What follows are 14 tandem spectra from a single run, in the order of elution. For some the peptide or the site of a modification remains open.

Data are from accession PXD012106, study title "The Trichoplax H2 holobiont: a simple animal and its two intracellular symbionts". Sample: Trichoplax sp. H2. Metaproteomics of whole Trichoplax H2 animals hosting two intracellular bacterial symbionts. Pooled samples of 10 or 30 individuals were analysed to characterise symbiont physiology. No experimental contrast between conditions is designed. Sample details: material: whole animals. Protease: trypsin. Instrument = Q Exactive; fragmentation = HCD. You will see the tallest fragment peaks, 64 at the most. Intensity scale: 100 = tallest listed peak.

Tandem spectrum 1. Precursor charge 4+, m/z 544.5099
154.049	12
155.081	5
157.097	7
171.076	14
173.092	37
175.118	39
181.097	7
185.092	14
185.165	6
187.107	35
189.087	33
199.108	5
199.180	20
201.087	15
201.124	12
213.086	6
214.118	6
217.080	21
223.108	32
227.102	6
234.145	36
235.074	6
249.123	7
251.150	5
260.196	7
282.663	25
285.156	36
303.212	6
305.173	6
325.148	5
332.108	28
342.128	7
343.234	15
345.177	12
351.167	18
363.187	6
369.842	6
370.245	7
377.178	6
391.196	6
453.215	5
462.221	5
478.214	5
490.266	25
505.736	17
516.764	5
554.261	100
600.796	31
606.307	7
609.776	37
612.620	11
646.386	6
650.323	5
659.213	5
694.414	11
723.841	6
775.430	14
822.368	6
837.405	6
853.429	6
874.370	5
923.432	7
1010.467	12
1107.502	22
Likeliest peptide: FKDVFETAEPSTSEKDESK as its M+1 isotope, 99%
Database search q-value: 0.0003; Measured neutral mass: 2174.010 Da (M+1 peak)
Peaks accounted for: 173.092 -> y3-H2O 2+, 234.145 -> y2, 332.108 -> int(DES), 345.177 -> y3-H2O, 363.187 -> y3, 369.842 -> y10 3+, 391.196 -> b3, 453.215 -> y8-H2O 2+, 462.221 -> y8 2+, 478.214 -> y4, 490.266 -> b4, 505.736 -> y9 2+, 554.261 -> y10 2+, 606.307 -> y5, 609.776 -> y11-H2O 2+, 923.432 -> y8, 1010.467 -> y9, 1107.502 -> y10

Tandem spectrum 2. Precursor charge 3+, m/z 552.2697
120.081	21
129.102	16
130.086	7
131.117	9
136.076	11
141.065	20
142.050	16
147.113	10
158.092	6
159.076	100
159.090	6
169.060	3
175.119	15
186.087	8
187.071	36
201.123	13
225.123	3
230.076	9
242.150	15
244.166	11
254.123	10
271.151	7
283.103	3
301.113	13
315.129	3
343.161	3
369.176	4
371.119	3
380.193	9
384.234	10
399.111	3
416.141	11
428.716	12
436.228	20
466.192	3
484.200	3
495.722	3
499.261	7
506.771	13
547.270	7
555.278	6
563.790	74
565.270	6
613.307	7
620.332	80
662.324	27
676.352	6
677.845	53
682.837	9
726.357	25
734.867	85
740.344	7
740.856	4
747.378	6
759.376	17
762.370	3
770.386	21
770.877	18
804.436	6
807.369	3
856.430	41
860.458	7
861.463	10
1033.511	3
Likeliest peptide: N[+0.9840]ANDINRPPPEFNR, 98%
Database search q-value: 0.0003; Measured neutral mass: 1653.787 Da
Peaks accounted for: 120.081 -> F immonium, 158.092 -> y1-NH3, 159.076 -> a2, 169.060 -> b2-H2O, 175.119 -> y1, 186.087 -> int(AN), 187.071 -> b2, 230.076 -> int(ND), 271.151 -> y2-H2O, 283.103 -> b3-H2O, 301.113 -> b3, 343.161 -> int(NDI), 380.193 -> y6 2+, 384.234 -> int(INR), 399.111 -> b4-NH3, 416.141 -> b4, 428.716 -> y7 2+, 436.228 -> y3, 499.261 -> int(DINR), 506.771 -> y8 2+, 555.278 -> y9-NH3 2+, 563.790 -> y9 2+, 565.270 -> y4, 620.332 -> y10 2+, 662.324 -> y5, 677.845 -> y11 2+, 726.357 -> y12-NH3 2+, 734.867 -> y12 2+, 759.376 -> y6, 770.386 -> y13 2+, 856.430 -> y7

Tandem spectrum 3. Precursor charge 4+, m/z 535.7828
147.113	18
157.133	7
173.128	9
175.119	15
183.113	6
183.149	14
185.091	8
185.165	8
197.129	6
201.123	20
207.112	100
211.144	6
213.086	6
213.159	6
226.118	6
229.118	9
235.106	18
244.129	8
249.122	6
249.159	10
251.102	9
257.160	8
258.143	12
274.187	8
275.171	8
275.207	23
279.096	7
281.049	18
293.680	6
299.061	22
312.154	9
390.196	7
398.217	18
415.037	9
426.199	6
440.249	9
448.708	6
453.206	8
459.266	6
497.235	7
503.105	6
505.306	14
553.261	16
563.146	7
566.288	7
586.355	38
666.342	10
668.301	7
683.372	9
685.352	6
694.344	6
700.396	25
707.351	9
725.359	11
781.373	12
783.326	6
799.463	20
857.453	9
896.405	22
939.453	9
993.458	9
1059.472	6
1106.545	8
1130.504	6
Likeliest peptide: AYIDSHIQSDPLVNPVDKK as its M+1 isotope, 90%
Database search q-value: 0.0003; Measured neutral mass: 2139.102 Da (M+1 peak)
Peaks accounted for: 147.113 -> y1, 207.112 -> a2, 235.106 -> b2, 275.207 -> y2, 293.680 -> y5 2+, 312.154 -> int(PVD), 426.199 -> int(NPVD), 440.249 -> int(PVDK), 453.206 -> int(IDSH), 505.306 -> y9 2+, 586.355 -> y5, 683.372 -> y6-NH3, 700.396 -> y6, 799.463 -> y7, 1130.504 -> b10

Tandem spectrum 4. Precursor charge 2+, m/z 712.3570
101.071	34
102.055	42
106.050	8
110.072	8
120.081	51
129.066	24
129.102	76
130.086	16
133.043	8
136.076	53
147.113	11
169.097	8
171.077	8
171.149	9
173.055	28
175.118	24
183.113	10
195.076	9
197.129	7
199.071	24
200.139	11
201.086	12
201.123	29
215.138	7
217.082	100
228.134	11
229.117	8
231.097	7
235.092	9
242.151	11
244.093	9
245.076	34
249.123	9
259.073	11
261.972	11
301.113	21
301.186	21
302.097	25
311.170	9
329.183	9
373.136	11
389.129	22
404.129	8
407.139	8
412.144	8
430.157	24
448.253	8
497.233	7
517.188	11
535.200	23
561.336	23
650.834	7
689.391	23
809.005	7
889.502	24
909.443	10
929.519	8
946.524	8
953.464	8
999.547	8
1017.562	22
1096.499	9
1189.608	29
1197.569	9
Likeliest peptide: KATFLQSLGAGDES, 75% or something else, 25%
Measured neutral mass: 1422.699 Da
Peaks accounted for: 101.071 -> Q immonium, 102.055 -> E immonium, 106.050 -> y1, 120.081 -> F immonium, 183.113 -> b2-NH3, 200.139 -> b2, 217.082 -> y2-H2O, 235.092 -> y2, 242.151 -> int(LGA), 244.093 -> int(AGD), 301.113 -> int(GAGD), 301.186 -> b3, 302.097 -> int(GDE), 311.170 -> int(LQS-H2O), 329.183 -> int(LQS), 373.136 -> int(AGDE), 389.129 -> y4-H2O, 407.139 -> y4, 448.253 -> b4, 517.188 -> y6-H2O, 535.200 -> y6, 561.336 -> b5, 650.834 -> b13-H2O 2+, 689.391 -> b6, 889.502 -> b8, 929.519 -> b9-NH3, 946.524 -> b9, 999.547 -> b10-H2O, 1017.562 -> b10, 1189.608 -> b12

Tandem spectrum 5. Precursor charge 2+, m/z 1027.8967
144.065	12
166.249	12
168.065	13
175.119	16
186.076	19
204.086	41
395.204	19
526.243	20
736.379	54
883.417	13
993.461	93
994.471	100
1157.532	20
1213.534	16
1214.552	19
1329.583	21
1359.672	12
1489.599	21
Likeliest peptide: SGSC[+57.0215]SSC[+57.0215]N[+0.9840]GYPC[+57.0215]PIMGYR as its M+1 isotope, 90%
Measured neutral mass: 2053.779 Da (M+1 peak)
Peaks accounted for: 175.119 -> y1, 395.204 -> y3, 526.243 -> y4, 736.379 -> y6, 993.461 -> y8, 994.471 -> y8 M+1

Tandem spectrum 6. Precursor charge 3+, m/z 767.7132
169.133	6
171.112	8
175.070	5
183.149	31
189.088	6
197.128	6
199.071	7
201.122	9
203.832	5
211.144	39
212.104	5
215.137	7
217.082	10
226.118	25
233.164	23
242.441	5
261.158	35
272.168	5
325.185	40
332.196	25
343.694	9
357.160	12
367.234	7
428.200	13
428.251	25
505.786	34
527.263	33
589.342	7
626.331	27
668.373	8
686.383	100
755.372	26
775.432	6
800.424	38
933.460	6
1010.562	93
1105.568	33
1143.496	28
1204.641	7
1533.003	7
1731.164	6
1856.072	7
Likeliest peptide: C[+57.0215]PVAVVESEDGFPLNPGGTLNK as its M+1 isotope, 90%
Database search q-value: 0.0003; Measured neutral mass: 2300.118 Da (M+1 peak)
Peaks accounted for: 169.133 -> int(PV-CO), 171.112 -> int(VA), 183.149 -> int(PL-CO), 189.088 -> int(ES-CO), 197.128 -> int(PV), 199.071 -> int(ES-H2O), 211.144 -> int(PL), 212.104 -> int(NP), 215.137 -> int(TL), 217.082 -> int(ES), 261.158 -> y2, 325.185 -> int(PLN), 343.694 -> y7 2+, 357.160 -> b3, 367.234 -> int(PVAV), 428.200 -> b4, 505.786 -> y10 2+, 527.263 -> b5, 626.331 -> b6, 668.373 -> y7-H2O, 686.383 -> y7, 755.372 -> b7, 800.424 -> y8, 1010.562 -> y10, 1143.496 -> b11

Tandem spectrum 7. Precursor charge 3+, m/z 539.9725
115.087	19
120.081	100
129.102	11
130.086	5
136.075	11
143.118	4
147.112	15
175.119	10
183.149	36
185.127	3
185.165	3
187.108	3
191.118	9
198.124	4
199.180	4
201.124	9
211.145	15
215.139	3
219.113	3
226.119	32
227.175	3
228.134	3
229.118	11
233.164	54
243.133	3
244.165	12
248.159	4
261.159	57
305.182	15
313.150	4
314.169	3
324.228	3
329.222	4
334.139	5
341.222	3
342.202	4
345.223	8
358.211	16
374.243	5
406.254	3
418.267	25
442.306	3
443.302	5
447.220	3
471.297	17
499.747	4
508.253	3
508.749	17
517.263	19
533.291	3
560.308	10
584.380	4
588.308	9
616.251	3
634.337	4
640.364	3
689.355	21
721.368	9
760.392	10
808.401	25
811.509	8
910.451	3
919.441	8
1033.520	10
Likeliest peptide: FLIPLPQSSTDIGTK as its M+1 isotope, 90%
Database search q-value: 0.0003; Measured neutral mass: 1616.896 Da (M+1 peak)
Peaks accounted for: 120.081 -> F immonium, 129.102 -> y1-H2O, 130.086 -> y1-NH3, 147.112 -> y1, 183.149 -> int(IP-CO), 198.124 -> int(PQ-CO), 199.180 -> int(LI-CO), 201.124 -> y4-NH3 2+, 211.145 -> int(IP), 226.119 -> int(PQ), 227.175 -> int(LI), 229.118 -> int(DI), 233.164 -> a2, 248.159 -> y2, 261.159 -> b2, 305.182 -> y3, 313.150 -> int(PQS), 324.228 -> int(LIP), 374.243 -> b3, 418.267 -> y4, 443.302 -> a4, 471.297 -> b4, 508.253 -> y10-H2O 2+, 508.749 -> y10-NH3 2+, 517.263 -> y10 2+, 533.291 -> y5, 584.380 -> b5, 634.337 -> y6, 721.368 -> y7, 808.401 -> y8, 919.441 -> y9-NH3, 1033.520 -> y10

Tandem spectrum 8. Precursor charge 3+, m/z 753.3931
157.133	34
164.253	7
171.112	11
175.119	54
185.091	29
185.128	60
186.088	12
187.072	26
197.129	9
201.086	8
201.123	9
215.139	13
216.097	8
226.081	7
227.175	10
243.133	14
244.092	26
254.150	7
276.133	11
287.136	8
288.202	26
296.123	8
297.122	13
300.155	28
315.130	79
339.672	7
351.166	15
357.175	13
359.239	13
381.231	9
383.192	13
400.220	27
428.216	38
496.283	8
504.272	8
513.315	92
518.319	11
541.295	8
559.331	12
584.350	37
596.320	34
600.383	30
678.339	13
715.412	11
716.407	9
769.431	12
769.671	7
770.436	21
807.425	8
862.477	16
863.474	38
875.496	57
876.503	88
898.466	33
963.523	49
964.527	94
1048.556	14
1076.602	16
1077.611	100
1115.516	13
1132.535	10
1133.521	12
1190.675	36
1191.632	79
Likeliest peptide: QFIGISNNEELIENAAPQLR as its M+2 isotope, 85% or something else, 15%
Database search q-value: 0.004; Measured neutral mass: 2257.157 Da (M+2 peak)
Peaks accounted for: 175.119 -> y1, 276.133 -> b2, 288.202 -> y2, 496.283 -> y4-NH3, 513.315 -> y4, 559.331 -> b5, 584.350 -> y5, 769.431 -> y7, 770.436 -> y7 M+1, 898.466 -> y8, 1115.516 -> b10-NH3, 1132.535 -> b10

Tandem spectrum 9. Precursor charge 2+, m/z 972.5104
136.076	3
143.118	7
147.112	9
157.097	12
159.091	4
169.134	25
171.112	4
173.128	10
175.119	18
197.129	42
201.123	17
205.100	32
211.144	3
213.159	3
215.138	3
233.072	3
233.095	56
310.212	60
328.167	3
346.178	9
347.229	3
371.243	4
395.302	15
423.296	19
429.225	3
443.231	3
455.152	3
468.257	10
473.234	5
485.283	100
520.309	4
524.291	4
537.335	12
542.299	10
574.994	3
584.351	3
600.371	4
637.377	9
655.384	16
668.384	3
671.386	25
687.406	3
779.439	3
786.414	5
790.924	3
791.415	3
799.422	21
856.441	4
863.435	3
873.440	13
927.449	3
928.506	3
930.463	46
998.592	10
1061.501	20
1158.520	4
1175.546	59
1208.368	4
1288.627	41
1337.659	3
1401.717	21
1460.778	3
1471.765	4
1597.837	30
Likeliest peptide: TMLPVLINMGSDSVPNVR as its M+1 isotope, 99%
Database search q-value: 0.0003; Measured neutral mass: 1943.006 Da (M+1 peak)
Peaks accounted for: 169.134 -> int(PV-CO), 175.119 -> y1, 197.129 -> int(PV), 205.100 -> a2, 211.144 -> int(LP), 213.159 -> int(VL), 233.095 -> b2, 310.212 -> int(LPV), 328.167 -> b3-H2O, 346.178 -> b3, 423.296 -> int(LPVL), 443.231 -> b4, 468.257 -> y4-NH3, 485.283 -> y4, 524.291 -> b5-H2O, 537.335 -> int(PVLIN), 542.299 -> b5, 584.351 -> y5, 637.377 -> b6-H2O, 655.384 -> b6, 671.386 -> y6, 786.414 -> y7, 799.422 -> y15 2+, 873.440 -> y8, 930.463 -> y9, 1061.501 -> y10, 1158.520 -> y11-NH3, 1175.546 -> y11, 1288.627 -> y12, 1401.717 -> y13, 1597.837 -> y15

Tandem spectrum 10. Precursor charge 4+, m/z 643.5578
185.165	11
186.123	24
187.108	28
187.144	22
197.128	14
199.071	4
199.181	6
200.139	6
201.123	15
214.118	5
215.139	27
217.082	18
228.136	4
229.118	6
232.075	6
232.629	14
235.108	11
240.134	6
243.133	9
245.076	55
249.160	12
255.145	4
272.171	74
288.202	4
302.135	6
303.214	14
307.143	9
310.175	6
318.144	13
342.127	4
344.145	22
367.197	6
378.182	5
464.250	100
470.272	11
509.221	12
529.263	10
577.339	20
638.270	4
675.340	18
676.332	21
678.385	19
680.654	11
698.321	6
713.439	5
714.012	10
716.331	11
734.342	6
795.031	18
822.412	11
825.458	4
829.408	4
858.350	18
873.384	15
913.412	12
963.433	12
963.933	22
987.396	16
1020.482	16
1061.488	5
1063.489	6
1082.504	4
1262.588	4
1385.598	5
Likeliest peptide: KVADDFYNQKEEYDFTLPGYK as its M+1 isotope, 90%
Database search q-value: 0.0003; Measured neutral mass: 2570.202 Da (M+1 peak)
Peaks accounted for: 232.629 -> y4 2+, 310.175 -> y2, 318.144 -> int(PGY), 367.197 -> y3, 464.250 -> y4, 529.263 -> b5, 577.339 -> y5, 676.332 -> b6, 678.385 -> y6, 734.342 -> b12 2+, 825.458 -> y7, 873.384 -> b14 2+, 1063.489 -> b9-H2O

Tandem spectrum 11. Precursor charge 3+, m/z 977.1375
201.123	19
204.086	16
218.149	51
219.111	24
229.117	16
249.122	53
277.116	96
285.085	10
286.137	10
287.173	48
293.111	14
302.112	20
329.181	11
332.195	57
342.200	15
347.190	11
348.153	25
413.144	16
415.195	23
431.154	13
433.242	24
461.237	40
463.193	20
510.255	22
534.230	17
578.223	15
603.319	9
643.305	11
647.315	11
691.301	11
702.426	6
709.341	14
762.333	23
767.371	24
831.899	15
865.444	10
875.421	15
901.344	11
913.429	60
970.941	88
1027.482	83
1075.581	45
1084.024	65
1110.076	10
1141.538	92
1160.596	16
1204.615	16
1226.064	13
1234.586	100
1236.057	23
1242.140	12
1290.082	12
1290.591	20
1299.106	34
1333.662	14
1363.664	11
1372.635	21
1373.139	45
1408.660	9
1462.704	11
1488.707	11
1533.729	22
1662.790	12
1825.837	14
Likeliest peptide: IAFEWDLLDYEAEEEPLRAQYEAK as its M+1 isotope, 99%
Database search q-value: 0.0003; Measured neutral mass: 2928.391 Da (M+1 peak)
Peaks accounted for: 201.123 -> y2-NH3, 218.149 -> y2, 219.111 -> int(AF), 229.117 -> int(DL), 249.122 -> int(FE-CO), 277.116 -> int(FE), 293.111 -> int(YE), 302.112 -> int(WD), 329.181 -> y3-H2O, 332.195 -> b3, 342.200 -> int(DLL), 347.190 -> y3, 348.153 -> int(AFE), 413.144 -> int(EWD-H2O), 415.195 -> int(WDL), 431.154 -> int(EWD), 433.242 -> a4, 461.237 -> b4, 463.193 -> int(FEW), 510.255 -> y4, 534.230 -> int(AFEW), 578.223 -> int(FEWD), 647.315 -> b5, 709.341 -> y6, 762.333 -> b6, 767.371 -> y13 2+, 831.899 -> y14 2+, 865.444 -> y7, 875.421 -> b7, 913.429 -> y15 2+, 970.941 -> y16 2+, 1027.482 -> y17 2+, 1075.581 -> y9, 1084.024 -> y18 2+, 1141.538 -> y19 2+, 1204.615 -> y10, 1226.064 -> y20-NH3 2+, 1234.586 -> y20 2+, 1290.082 -> y21-H2O 2+, 1290.591 -> y21-NH3 2+, 1299.106 -> y21 2+, 1333.662 -> y11, 1372.635 -> y22 2+, 1373.139 -> y22 2+ M+1, 1462.704 -> y12, 1533.729 -> y13, 1662.790 -> y14, 1825.837 -> y15

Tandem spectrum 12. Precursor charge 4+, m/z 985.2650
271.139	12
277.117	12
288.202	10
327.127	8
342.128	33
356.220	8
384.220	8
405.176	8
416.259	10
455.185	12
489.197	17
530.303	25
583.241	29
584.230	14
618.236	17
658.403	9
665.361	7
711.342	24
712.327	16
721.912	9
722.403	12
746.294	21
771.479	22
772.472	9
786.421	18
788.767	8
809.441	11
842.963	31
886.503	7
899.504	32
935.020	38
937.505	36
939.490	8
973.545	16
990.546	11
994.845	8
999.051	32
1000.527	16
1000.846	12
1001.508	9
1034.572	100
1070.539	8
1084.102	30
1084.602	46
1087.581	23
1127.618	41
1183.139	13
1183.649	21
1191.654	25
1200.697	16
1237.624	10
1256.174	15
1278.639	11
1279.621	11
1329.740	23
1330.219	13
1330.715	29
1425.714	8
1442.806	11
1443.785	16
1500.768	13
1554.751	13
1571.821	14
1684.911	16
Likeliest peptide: ILKPNNEQPDEFEQSVAQAILELELNSDLKNQLR as its M+2 isotope, 99%
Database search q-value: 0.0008; Measured neutral mass: 3937.031 Da (M+2 peak)
Peaks accounted for: 271.139 -> int(AQA), 277.117 -> int(EF), 288.202 -> y2, 342.128 -> int(PDE), 384.220 -> int(AQAI), 405.176 -> int(FEQ), 416.259 -> y3, 455.185 -> int(PNNE), 489.197 -> int(PDEF), 530.303 -> y4, 583.241 -> int(PNNEQ), 618.236 -> int(PDEFE), 658.403 -> y5, 665.361 -> y11 2+, 721.912 -> y12 2+, 746.294 -> int(PDEFEQ), 771.479 -> y6, 786.421 -> y13 2+, 809.441 -> b7, 842.963 -> y14 2+, 886.503 -> y7, 899.504 -> y15 2+, 935.020 -> y16 2+, 937.505 -> b8, 973.545 -> y8, 990.546 -> y17-NH3 2+, 999.051 -> y17 2+, 1000.527 -> y26 3+, 1034.572 -> b9, 1070.539 -> y9-NH3, 1084.102 -> y19 2+, 1084.602 -> y19 2+ M+1, 1087.581 -> y9, 1127.618 -> y20 2+, 1183.139 -> y21-NH3 2+, 1183.649 -> y10-NH3, 1191.654 -> y21 2+, 1256.174 -> y22 2+, 1278.639 -> b11, 1425.714 -> b12, 1442.806 -> y12, 1554.751 -> b13, 1571.821 -> y13, 1684.911 -> y14

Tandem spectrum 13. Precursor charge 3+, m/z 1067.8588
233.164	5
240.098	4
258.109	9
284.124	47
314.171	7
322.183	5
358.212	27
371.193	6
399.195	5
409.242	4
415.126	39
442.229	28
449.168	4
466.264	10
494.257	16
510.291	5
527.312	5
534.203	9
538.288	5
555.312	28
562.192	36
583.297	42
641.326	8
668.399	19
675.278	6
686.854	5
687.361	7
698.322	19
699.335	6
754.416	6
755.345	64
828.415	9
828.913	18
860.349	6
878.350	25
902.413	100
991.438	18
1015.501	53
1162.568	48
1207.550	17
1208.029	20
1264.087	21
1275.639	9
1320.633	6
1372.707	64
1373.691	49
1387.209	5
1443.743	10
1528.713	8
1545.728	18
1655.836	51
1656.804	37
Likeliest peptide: ALEQILN[+0.9840]GFESDNLPDAPLFIFGDFNFR as its M+1 isotope, 80% or ALEQILNGFESDN[+0.9840]LPDAPLFIFGDFNFR as its M+1 isotope, 10%
Measured neutral mass: 3200.555 Da (M+1 peak)
Peaks accounted for, assuming the first: 240.098 -> int(EQ-H2O), 258.109 -> int(EQ), 284.124 -> int(PDA), 314.171 -> b3, 322.183 -> y2, 358.212 -> int(PLF), 371.193 -> int(LEQ), 442.229 -> b4, 449.168 -> int(N[+0.9840]GFE), 494.257 -> int(PDAPL), 538.288 -> b5-NH3, 555.312 -> b5, 583.297 -> y4, 641.326 -> int(PDAPLF), 668.399 -> b6, 686.854 -> y11 2+, 687.361 -> y11 2+ M+1, 698.322 -> y5, 755.345 -> y6, 828.415 -> y14 2+, 828.913 -> y14 2+ M+1, 902.413 -> y7, 1015.501 -> y8, 1162.568 -> y9, 1275.639 -> y10, 1372.707 -> y11, 1443.743 -> y12, 1528.713 -> b14-NH3, 1545.728 -> b14, 1655.836 -> y14

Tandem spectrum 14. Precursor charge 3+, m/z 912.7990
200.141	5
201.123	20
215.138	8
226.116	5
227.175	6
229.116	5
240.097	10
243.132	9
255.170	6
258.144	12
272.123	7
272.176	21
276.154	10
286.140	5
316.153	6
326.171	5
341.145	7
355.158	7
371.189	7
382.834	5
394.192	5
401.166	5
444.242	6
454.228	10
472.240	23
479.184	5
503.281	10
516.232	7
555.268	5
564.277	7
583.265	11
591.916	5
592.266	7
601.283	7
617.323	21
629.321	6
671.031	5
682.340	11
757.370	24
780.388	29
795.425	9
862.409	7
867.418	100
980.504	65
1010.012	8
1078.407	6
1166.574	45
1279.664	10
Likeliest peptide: SLN[+0.9840]GVEVLGDTLEQLWISYNNIEK as its M+1 isotope, 90%
Measured neutral mass: 2735.375 Da (M+1 peak)
Peaks accounted for: 201.123 -> b2, 215.138 -> int(TL), 229.116 -> int(LN[+0.9840]), 243.132 -> int(LE), 258.144 -> y2-H2O, 272.123 -> int(N[+0.9840]GV), 276.154 -> y2, 286.140 -> int(LN[+0.9840]G), 316.153 -> b3, 355.158 -> b4-H2O, 371.189 -> int(LEQ), 401.166 -> int(N[+0.9840]GVE), 444.242 -> a5, 454.228 -> b5-H2O, 472.240 -> b5, 479.184 -> int(SYNN), 503.281 -> y4, 583.265 -> b6-H2O, 601.283 -> b6, 617.323 -> y5, 682.340 -> b7-H2O, 780.388 -> y6, 795.425 -> b8-H2O, 867.418 -> y7, 980.504 -> y8, 1010.012 -> y17-NH3 2+, 1166.574 -> y9, 1279.664 -> y10